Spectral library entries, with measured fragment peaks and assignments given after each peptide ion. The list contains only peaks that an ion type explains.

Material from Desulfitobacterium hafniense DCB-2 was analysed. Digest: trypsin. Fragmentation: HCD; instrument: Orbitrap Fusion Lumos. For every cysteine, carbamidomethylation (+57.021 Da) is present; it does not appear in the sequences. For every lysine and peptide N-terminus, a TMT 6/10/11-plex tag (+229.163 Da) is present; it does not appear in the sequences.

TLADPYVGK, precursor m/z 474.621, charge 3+
136.076 30 immonium Y
187.072 1 int. AD
230.171 22 whole tag
233.129 8 int. PY-CO
261.124 3 int. PY
303.224 3 a1+
331.219 10 b1+
376.277 15 y1+
416.309 5 a2+
426.293 2 b2-H2O+
433.299 79 y2+
444.304 15 b2+
487.346 3 a3+
515.341 20 b3+
532.368 42 y3+
546.319 1 y8++
612.357 2 b4-H2O+
630.368 100 b4+
695.431 7 y4+
727.421 14 b5+
792.481 1 y5+
862.490 7 a6+
890.484 7 b6+
Match confidence: very strong, 99%

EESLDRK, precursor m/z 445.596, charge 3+
102.055 3 immonium E
230.171 100 whole tag
258.180 5 y2-NH3++
266.694 42 y2++
331.220 8 a1+
359.215 20 b1+
376.278 37 y1+
424.266 18 y5++
460.263 11 a2+
480.256 7 b6++
488.259 43 b2+
488.788 11 y6++
515.354 17 y2-NH3+
547.296 14 a3+
557.281 12 b3-H2O+
575.291 61 b3+
630.381 34 y3-NH3+
660.381 6 a4+
670.365 3 b4-H2O+
688.376 12 b4+
743.466 4 y4-NH3+
803.403 35 b5+
830.498 4 y5-NH3+
Match confidence: very strong, 99%

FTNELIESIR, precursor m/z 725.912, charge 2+
102.055 7 immonium E
120.081 12 immonium F
158.093 16 y1-NH3+
173.129 13 int. SI-CO
175.119 60 y1+
201.124 8 int. SI
216.098 10 int. TN
230.171 100 whole tag
243.135 7 int. EL
244.093 13 int. NE
271.177 10 y2-NH3+
288.204 7 y2+
345.142 10 int. TNE
349.245 19 a1+
357.178 5 int. NEL
358.210 7 y3-NH3+
375.236 38 y3+
377.240 21 b1+
458.226 9 int. TNEL
478.288 13 b2+
592.331 17 b3+
617.363 7 y5+
693.382 19 a4+
716.906 7 precursor-H2O++
721.375 81 b4+
730.448 18 y6+
806.465 8 a5+
834.459 69 b5+
859.492 7 y7+
947.544 25 b6+
956.508 5 y8-NH3+
973.534 11 y8+
1074.582 33 y9+
1076.587 25 b7+
1145.609 9 b8-H2O+
1163.619 13 b8+
Match confidence: very strong, 99%

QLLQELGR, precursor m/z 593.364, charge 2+
101.071 12 immonium Q
102.055 15 immonium E
112.087 10 immonium R-NH3
158.093 33 y1-NH3+
175.119 67 y1+
215.115 27 y2-NH3+
230.171 100 whole tag
232.141 18 y2+
242.151 12 int. LQ
258.109 18 int. QE
328.199 20 y3-NH3+
330.235 40 a1+
345.226 56 y3+
355.236 11 int. LLQ
358.230 76 b1+
371.194 17 int. LQE
443.319 8 a2+
471.315 82 b2+
484.278 11 int. LLQE
584.399 68 b3+
584.851 13 precursor-NH3++
602.328 16 y5+
712.458 51 b4+
715.411 23 y6+
813.506 20 a5+
824.474 8 b5-NH3+
828.496 52 y7+
841.501 80 b5+
954.586 15 b6+
Match confidence: very strong, 99%

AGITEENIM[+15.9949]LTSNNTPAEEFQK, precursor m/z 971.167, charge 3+
102.055 4 immonium E
141.103 6 int. PA-CO
169.098 7 int. PA
197.129 5 int. IT-H2O
215.140 3 int. IT
216.098 6 int. NT
226.083 4 int. EN-H2O
230.171 33 whole tag
233.132 5 int. IM[+15.9949]-CO
241.082 3 int. EE-H2O
244.093 4 int. EN
259.093 5 int. EE
261.128 9 int. IM[+15.9949]
273.213 3 a1+
298.141 8 int. PAE
301.208 6 b1+
358.230 11 b2+
376.277 29 y1+
427.184 7 int. PAEE
443.320 9 a3+
471.315 23 b3+
487.310 5 y2-NH3+
504.336 23 y2+
554.352 4 b4-H2O+
572.363 20 b4+
651.405 29 y3+
673.410 5 a5+
683.395 3 b5-H2O+
701.405 32 b5+
762.437 4 y4-H2O+
780.448 18 y4+
802.453 8 a6+
830.448 42 b6+
891.480 5 y5-H2O+
909.490 15 y5+
916.496 14 a7+
926.481 5 b7-H2O+
927.473 4 b7-NH3+
944.491 100 b7+
980.527 10 y6+
1029.581 14 a8+
1039.566 3 b8-H2O+
1057.576 29 b8+
1077.581 54 y7+
1140.613 13 b9-CH4SO+
1178.629 5 y8+
1204.611 10 b9+
1253.697 4 b10-CH4SO+
1292.674 4 y9+
Match confidence: very strong, 99%

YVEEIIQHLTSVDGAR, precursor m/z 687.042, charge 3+
101.071 5 immonium Q
102.055 3 immonium E
110.072 39 immonium H
158.093 6 y1-NH3+
175.120 15 y1+
215.140 1 int. LT
223.156 9 int. HL-CO
229.131 2 y2-NH3+
230.171 12 whole tag
242.151 3 int. IQ
244.094 1 int. DGA
251.151 10 int. HL
259.094 1 int. EE
266.126 3 int. QH
286.152 5 y3-NH3+
303.179 57 y3+
358.163 1 int. VEE
365.241 4 a1+
379.211 3 int. IQH
393.236 12 b1+
401.180 5 y4-NH3+
418.206 4 y4+
464.309 3 a2+
478.254 3 y9++
492.305 13 b2+
517.275 3 y5+
533.278 2 y10-H2O++
593.352 3 a3+
604.307 11 y6+
621.347 28 b3+
705.355 46 y7+
722.396 14 a4+
750.390 100 b4+
800.429 3 y8-H2O+
818.440 35 y8+
835.480 11 a5+
863.475 66 b5+
937.488 2 y9-H2O+
948.565 2 a6+
955.499 23 y9+
976.559 27 b6+
1065.547 3 y10-H2O+
1066.534 7 y10-NH3+
1076.623 3 a7+
1083.557 9 y10+
1104.618 19 b7+
1196.643 3 y11+
Match confidence: very strong, 99%